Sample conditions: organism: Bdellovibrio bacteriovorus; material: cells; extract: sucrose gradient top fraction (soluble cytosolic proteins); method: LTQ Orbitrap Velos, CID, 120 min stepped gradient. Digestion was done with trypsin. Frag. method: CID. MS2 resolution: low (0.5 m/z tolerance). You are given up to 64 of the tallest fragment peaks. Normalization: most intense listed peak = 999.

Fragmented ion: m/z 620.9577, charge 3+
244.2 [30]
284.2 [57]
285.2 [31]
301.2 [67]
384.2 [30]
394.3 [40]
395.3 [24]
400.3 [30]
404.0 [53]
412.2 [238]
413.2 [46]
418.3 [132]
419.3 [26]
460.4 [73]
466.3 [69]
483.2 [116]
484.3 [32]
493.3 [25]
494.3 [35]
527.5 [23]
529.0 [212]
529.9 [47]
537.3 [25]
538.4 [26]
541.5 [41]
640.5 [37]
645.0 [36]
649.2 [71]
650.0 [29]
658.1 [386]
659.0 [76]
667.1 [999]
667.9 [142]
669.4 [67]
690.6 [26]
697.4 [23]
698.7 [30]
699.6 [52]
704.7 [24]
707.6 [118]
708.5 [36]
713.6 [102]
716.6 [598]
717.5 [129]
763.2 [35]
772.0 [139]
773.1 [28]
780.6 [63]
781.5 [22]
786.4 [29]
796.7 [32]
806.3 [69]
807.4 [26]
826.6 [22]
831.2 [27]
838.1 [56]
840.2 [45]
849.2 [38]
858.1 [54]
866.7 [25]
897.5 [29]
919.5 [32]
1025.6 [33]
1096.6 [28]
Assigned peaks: 418.3 -> y4; 669.4 -> y6; 806.3 -> y7; 919.5 -> y8; 667.1 -> y11(2+); 716.6 -> y12(2+); 658.1 -> b6; 412.2 -> b4-H2O; 713.6 -> b12-H2O(2+); 529.0 -> y9(2+) or b5; 707.6 -> y12-H2O(2+) or y12-NH3(2+); 413.2 -> b4-H2O+i; 419.3 -> y4+i; 659.0 -> b6+i; 807.4 -> y7+i
Best candidate: EGDQVEFHLHNHPSSK
Confidence in the match: firm
Modifications: none
Elemental formula: C80H117N25O27
Calculated monoisotopic mass: 1859.8551 Da
Intensity explained: 59%
Bond coverage: 7 of 15
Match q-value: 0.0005
Observed mass: 1859.851 Da